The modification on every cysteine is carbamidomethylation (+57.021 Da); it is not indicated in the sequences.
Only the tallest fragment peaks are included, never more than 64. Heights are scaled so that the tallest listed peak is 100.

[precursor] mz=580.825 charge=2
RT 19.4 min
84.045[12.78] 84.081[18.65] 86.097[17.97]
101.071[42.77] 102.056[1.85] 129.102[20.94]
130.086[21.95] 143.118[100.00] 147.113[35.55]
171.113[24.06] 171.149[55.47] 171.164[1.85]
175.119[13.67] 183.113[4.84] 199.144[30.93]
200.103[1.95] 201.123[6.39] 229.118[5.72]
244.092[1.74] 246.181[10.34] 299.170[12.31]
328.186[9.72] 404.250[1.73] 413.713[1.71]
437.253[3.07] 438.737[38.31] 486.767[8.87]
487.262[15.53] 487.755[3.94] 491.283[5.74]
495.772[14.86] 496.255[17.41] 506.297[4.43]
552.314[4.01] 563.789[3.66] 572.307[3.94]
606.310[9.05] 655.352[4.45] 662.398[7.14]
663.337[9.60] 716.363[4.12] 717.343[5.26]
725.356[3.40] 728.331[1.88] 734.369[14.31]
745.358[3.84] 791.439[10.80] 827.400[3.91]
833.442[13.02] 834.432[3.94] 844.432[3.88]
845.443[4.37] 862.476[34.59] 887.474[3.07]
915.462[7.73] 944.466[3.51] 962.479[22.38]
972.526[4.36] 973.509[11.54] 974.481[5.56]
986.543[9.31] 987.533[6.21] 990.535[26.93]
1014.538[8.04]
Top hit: GIQAERPYVK [99%]
Modifications: none; Theoretical neutral mass: 1159.6350 Da; Intensity explained: 61%; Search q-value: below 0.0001; Protein: Antibiotic biosynthesis protein (MXAN_3488, Q1D6P0); Observed mass: 1159.635 Da
Annotated peaks: 147.113 y1 | 246.181 y2 | 506.297 y4 | 662.398 y5 | 791.439 y6 | 862.476 y7 | 990.535 y8 | 495.772 y8²⁺ | 552.314 y9²⁺ | 171.113 b2 | 299.170 b3 | 655.352 b6 | 915.462 b8 | 1014.538 b9 | 129.102 y1-H2O | 130.086 y1-NH3 | 845.443 y7-NH3 | 972.526 y8-H2O | 973.509 y8-NH3 | 486.767 y8-H2O²⁺ | 487.262 y8-NH3²⁺ | 143.118 a2 | 887.474 a8 | 986.543 a9 | 572.307 p-NH3²⁺ | 200.103 QA internal | 84.045 Imm-E-H2O | 84.081 Imm-K-NH3 | 86.097 Imm-L/I | 101.071 Imm-Q | 102.056 Imm-E
Further peaks fit a co-eluting peptide: VVEVQDSSAVK (2+, m/z 580.81): 199.144 b2 | 328.186 b3 | 404.250 y4 | 491.283 y5 | 606.310 y6 | 734.369 y7 | 962.479 y9

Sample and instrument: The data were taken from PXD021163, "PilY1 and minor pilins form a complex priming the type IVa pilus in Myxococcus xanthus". Source organism: Myxococcus xanthus DK 1622. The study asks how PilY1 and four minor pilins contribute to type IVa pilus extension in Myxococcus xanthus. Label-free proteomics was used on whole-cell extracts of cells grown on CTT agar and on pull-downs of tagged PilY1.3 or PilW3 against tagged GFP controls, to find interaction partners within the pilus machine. Sample conditions: strain: DK1622 derivative. Cleavage enzyme: trypsin. Instrument: Q Exactive.